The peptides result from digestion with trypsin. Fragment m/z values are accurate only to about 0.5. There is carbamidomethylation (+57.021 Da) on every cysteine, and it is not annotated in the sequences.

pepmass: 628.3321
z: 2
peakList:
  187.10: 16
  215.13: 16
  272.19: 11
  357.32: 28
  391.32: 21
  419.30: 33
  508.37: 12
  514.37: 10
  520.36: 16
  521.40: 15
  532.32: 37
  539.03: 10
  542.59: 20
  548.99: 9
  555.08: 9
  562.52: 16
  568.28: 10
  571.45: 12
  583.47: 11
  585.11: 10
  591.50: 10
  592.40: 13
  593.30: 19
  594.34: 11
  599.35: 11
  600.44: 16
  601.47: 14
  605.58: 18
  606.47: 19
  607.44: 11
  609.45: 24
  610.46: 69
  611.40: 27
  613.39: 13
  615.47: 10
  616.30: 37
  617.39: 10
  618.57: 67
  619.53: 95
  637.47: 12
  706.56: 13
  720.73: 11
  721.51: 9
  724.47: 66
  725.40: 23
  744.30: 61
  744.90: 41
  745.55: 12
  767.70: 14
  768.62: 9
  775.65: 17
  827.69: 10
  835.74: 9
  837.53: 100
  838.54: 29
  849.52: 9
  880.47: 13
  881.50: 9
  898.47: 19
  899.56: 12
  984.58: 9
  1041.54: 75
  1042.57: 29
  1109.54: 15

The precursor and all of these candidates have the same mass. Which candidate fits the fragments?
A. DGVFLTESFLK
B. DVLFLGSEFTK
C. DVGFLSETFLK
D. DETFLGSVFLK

C: DVGFLSETFLK. The matched b and y ions number 9 for A, 6 for B, 14 for C and 4 for D.

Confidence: very strong, 99%
Annotation:
837.53,y7
619.53,p-H2O^2
1041.54,y9
724.47,y6
532.32,b5
419.30,b4
838.54,y7 13C
1042.57,y9 13C
725.40,y6 13C
391.32,a4
215.13,b2
187.10,a2
1109.54,b10
508.37,y4
637.47,y5
272.19,b3
514.37,b5-H2O
849.52,b8
984.58,y8